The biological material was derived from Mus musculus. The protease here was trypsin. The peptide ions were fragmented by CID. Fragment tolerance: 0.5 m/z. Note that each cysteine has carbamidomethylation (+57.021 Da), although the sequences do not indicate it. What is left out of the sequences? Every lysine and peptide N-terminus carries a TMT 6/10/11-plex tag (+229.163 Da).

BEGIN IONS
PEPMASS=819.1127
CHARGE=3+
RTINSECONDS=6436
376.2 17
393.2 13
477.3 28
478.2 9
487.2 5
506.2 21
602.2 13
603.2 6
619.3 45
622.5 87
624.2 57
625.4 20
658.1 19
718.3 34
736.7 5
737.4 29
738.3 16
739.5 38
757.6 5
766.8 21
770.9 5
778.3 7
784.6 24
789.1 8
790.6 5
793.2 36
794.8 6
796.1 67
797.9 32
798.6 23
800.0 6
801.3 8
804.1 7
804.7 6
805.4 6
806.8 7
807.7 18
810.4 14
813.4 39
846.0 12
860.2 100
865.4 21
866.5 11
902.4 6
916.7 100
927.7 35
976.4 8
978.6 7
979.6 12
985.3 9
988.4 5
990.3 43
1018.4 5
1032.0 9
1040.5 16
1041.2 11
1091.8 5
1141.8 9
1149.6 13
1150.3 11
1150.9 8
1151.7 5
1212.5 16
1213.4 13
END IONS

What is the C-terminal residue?
Lysine (K)

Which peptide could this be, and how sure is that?
1) QEDREIQDAYLQLFTK (0.99)

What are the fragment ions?
860.2 = b12++ | 916.7 = b13++ | 622.5 = b8++ | 796.1 = b11++ | 624.2 = y3 | 990.3 = b14++ | 813.4 = precursor-H2O+++ | 739.5 = b10++ | 927.7 = y13++ | 737.4 = y4 | 477.3 = y2 | 865.4 = y5 | 625.4 = y3 iso1 | 658.1 = b9++ | 376.2 = y1 | 738.3 = y4 iso1 | 1040.5 = b15++ or y15-H2O++ | 1212.5 = y8 | 1213.4 = y8 iso1 | 602.2 = b3 | 866.5 = y5 iso1 | 478.2 = y2 iso1 | 1032.0 = b15-NH3++ or b15-H2O++ | 985.3 = y14++ | 978.6 = y6 | 603.2 = b3 iso1 | 487.2 = b2

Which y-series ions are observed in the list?
y1, y2, y3, y4, y5, y6, y8, y13 and y14.

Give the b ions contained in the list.
b2, b3, b8, b9, b10, b11, b12, b13 and b14.